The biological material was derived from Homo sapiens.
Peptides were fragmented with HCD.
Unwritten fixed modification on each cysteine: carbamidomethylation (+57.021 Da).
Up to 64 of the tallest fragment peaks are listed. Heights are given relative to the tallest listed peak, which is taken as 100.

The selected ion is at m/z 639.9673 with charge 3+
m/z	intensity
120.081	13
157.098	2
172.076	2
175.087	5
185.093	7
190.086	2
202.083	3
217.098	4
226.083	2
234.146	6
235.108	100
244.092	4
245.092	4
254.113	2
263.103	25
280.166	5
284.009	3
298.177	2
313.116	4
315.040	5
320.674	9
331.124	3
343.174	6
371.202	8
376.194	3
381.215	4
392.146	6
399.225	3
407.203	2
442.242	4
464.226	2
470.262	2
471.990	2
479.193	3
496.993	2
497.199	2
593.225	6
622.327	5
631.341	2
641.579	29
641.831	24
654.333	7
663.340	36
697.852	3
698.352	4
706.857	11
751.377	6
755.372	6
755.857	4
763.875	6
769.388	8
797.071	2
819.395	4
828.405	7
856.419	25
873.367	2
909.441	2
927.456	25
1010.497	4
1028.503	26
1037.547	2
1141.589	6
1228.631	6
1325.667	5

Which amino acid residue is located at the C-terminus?
Lysine, symbol K.

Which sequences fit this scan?
DFENSPSLTASEPTAHSK 99%

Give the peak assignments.
mz,ion
234.146,y2
371.202,y3
442.242,y4
320.674,y6(2+)
769.388,y7
856.419,y8
927.456,y9
464.226,y9(2+)
1028.503,y10
1141.589,y11
1228.631,y12
1325.667,y13
663.340,y13(2+)
706.857,y14(2+)
763.875,y15(2+)
828.405,y16(2+)
263.103,b2
392.146,b3
593.225,b5
622.327,y6-18
751.377,y7-18
376.194,y7-18(2+)
909.441,y9-18
1010.497,y10-18
654.333,y13-18(2+)
697.852,y14-18(2+)
698.352,y14-17(2+)
755.372,y15-17(2+)
819.395,y16-18(2+)
245.092,b2-18
873.367,b8-17
235.108,a2
157.098,int SP-28
185.093,int SP
202.083,int NS
226.083,int EN-18
244.092,int EN
280.166,int PSL-18
298.177,int PSL
313.116,int ENS-18
331.124,int ENS
399.225,int PSLT
407.203,int PTAH
470.262,int PSLTA
120.081,imm(F)

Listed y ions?
y2, y3, y4, y6, y7, y8, y9, y10, y11, y12, y13, y14, y15 and y16.